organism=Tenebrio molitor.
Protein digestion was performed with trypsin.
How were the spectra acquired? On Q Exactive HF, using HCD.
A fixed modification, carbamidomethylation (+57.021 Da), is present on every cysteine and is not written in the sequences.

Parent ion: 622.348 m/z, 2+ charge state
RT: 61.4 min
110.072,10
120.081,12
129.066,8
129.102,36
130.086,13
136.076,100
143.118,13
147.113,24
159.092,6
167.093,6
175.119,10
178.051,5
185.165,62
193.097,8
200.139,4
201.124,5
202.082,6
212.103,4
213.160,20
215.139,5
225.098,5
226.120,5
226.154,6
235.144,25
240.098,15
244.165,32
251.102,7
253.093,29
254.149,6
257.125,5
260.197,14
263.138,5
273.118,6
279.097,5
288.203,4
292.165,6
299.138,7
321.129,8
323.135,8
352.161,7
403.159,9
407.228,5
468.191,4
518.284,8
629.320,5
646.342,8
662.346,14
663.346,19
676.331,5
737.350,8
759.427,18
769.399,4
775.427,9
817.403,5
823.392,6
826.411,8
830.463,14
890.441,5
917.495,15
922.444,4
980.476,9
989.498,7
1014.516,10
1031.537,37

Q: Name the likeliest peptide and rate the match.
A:
1) LVNSALQEELK | 0.99

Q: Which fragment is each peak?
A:
a2 185.165
y9 1031.537
y1-H2O 129.102
y1 147.113
b2 213.160
y6 759.427
y8 917.495
y7 830.463
y2 260.197
y1-NH3 130.086
y9-NH3 1014.516
y4 518.284
y5 646.342
NSA internal 273.118
y5-NH3 629.320

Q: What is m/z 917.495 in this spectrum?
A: Ion: y8. m/z: 917.495. Corresponds to the last 8 residues (SALQEELK), charge 1+.